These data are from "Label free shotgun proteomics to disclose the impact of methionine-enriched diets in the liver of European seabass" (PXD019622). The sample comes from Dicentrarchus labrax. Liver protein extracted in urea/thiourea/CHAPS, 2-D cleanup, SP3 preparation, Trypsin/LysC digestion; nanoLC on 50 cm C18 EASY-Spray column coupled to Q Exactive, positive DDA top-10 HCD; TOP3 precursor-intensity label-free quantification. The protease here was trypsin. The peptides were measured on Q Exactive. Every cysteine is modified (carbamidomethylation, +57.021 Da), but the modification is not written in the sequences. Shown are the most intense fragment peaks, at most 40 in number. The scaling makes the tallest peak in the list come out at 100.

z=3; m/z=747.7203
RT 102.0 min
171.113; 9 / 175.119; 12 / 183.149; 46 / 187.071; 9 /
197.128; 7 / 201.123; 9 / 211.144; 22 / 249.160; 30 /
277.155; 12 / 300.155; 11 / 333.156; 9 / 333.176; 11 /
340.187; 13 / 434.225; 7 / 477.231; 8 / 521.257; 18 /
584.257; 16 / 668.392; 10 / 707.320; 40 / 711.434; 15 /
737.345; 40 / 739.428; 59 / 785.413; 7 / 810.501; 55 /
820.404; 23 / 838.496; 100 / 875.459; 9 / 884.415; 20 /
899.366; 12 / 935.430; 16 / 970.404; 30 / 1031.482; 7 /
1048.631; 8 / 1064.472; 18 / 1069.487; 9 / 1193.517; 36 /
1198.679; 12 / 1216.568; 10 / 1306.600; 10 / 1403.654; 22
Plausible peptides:
1. GLRPMLAVPIEEDLGESTGEK (very strong)
Modified residues: none
Calculated monoisotopic mass: 2240.1358 Da
Protein's organism: Dicentrarchus labrax
Explained peaks: 171.113 b2 | 183.149 internal PI-CO | 187.071 internal GE | 197.128 internal VP | 211.144 internal PI | 300.155 internal LGE | 333.176 y3 | 340.187 internal PIE | 434.225 y4 | 521.257 y5 | 584.257 internal PIEED | 668.392 b6 | 707.320 y7 | 711.434 a7 | 739.428 b7 | 810.501 a8 | 820.404 y8 | 838.496 b8 | 935.430 y9 | 1048.631 b10 | 1064.472 y10 | 1193.517 y11 | 1306.600 y12 | 1403.654 y13